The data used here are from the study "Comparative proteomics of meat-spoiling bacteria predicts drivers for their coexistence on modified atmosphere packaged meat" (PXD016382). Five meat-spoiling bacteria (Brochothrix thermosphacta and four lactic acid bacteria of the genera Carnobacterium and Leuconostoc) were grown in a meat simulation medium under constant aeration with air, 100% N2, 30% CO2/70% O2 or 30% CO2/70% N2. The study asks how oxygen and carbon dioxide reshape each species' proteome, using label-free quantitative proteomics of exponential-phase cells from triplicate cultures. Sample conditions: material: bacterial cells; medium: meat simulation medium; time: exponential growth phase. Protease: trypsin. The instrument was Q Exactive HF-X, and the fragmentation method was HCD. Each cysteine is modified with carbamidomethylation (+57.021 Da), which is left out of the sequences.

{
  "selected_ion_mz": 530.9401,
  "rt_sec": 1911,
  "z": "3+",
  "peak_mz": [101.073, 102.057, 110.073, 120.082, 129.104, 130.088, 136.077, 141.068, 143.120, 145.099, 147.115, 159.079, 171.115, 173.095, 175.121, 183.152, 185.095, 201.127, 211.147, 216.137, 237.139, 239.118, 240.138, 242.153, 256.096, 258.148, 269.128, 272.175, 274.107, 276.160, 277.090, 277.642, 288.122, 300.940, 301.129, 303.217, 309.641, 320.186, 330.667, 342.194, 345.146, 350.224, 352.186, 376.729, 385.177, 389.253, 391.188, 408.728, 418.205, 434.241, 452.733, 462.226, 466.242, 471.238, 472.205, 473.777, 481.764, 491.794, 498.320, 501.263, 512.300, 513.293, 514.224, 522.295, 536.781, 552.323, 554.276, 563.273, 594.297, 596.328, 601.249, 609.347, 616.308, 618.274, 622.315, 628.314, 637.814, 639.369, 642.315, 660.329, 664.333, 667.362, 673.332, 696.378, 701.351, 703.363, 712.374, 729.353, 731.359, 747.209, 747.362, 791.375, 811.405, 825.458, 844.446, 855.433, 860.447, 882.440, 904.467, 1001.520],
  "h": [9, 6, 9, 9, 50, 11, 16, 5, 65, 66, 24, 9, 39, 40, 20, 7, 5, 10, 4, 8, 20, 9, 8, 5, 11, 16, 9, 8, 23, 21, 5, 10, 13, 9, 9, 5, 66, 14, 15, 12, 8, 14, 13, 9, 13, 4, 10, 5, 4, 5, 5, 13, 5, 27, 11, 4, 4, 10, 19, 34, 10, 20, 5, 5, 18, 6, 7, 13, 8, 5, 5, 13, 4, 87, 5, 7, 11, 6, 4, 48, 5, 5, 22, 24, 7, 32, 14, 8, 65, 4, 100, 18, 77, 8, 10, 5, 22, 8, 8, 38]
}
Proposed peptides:
#1 RGQEM(ox)IISPTADEK (secure)
Chemical formula: C65H111N19O25S
Monoisotopic mass: 1589.7719 Da
Mass error: +16.7 ppm
Explained intensity: 44%
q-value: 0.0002
From protein: TrkA family potassium uptake protein (RAK27_16575, A0AAW9K6M1)
Order not shown by the fragments: R1-Q3
Fragment assignments: {"y7": 747.362, "b5": 618.274, "b5^2+": 309.641, "b6": 731.359, "y1-H2O": 129.104, "y6": 660.329, "a6": 703.363, "b4": 471.238, "y1": 147.115, "y8": 860.447, "y2": 276.160, "y2-H2O": 258.148, "y6^2+": 330.667, "y4": 462.226, "internal-TAD": 288.122, "internal-PTAD": 385.177, "y5": 563.273, "b3": 342.194, "y1-NH3": 130.088, "y3": 391.188, "b7": 844.446, "immonium Q": 101.073, "b5-NH3^2+": 301.129, "y7-H2O": 729.353, "b5-CH4SO": 554.276, "immonium E": 102.057, "b6-CH4SO": 667.362, "b8^2+": 466.242, "b5-NH3": 601.249, "internal-PTADE": 514.224, "y11-H2O^2+": 616.308, "y6-H2O": 642.315}